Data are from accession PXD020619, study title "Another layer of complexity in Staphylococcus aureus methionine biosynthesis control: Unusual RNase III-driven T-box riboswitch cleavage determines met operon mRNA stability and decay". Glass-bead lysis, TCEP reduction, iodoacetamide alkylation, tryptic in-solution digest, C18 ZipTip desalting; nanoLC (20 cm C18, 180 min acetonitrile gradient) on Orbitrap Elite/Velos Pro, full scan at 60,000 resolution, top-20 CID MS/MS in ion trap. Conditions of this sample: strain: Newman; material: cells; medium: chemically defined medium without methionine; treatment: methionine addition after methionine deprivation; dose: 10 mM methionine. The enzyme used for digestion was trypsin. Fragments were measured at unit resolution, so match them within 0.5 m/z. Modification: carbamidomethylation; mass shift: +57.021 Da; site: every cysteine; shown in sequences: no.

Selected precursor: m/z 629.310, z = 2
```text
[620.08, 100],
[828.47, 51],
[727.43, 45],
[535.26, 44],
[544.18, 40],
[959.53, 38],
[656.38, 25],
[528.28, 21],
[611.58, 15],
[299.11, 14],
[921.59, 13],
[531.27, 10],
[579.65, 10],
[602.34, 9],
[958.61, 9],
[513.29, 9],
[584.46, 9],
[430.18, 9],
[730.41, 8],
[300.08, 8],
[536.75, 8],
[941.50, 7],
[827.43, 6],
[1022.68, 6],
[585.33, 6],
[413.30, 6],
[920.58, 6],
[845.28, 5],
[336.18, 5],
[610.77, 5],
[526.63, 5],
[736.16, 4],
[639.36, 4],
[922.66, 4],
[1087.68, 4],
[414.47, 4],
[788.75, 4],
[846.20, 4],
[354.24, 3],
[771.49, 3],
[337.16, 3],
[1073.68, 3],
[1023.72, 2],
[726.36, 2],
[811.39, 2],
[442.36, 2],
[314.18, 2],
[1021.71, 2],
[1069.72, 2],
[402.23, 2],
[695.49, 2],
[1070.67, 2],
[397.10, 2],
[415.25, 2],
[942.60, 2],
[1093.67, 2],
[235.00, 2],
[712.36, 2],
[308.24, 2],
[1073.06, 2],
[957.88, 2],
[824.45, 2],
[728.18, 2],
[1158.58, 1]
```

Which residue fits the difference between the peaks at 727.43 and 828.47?
Spacing 101.04 -> threonine (T), residue mass 101.05.

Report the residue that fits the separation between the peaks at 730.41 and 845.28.
Gap 114.87: aspartate (D), residue mass 115.03.

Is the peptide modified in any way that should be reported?
Yes - a heavy SILAC label on R11.

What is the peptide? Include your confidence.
{"VAQMTAQDIDR[Label:13C(6)15N(4)]": 0.99}

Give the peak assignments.
528.28 -> y4 | 656.38 -> y5 +Q | 727.43 -> y6 +A | 828.47 -> y7 +T | 959.53 -> y8 +M | 1087.68 -> y9 +Q | 544.18 -> y9++ | 579.65 -> y10++ +A | 299.11 -> b3 +VAQ | 430.18 -> b4 +M | 531.27 -> b5 +T | 602.34 -> b6 +A | 730.41 -> b7 +Q | 845.28 -> b8 +D | 958.61 -> b9 +I | 1073.68 -> b10 +D | 639.36 -> y5-NH3 | 811.39 -> y7-NH3 | 535.26 -> y9-H2O++ | 513.29 -> b5-H2O | 584.46 -> b6-H2O | 712.36 -> b7-H2O | 827.43 -> b8-H2O | 620.08 -> prec-H2O++ | 846.20 -> b8 M+1

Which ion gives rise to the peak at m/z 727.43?
The peak at m/z 727.43 is y6: the last 6 residues (AQDIDR), charge 1+.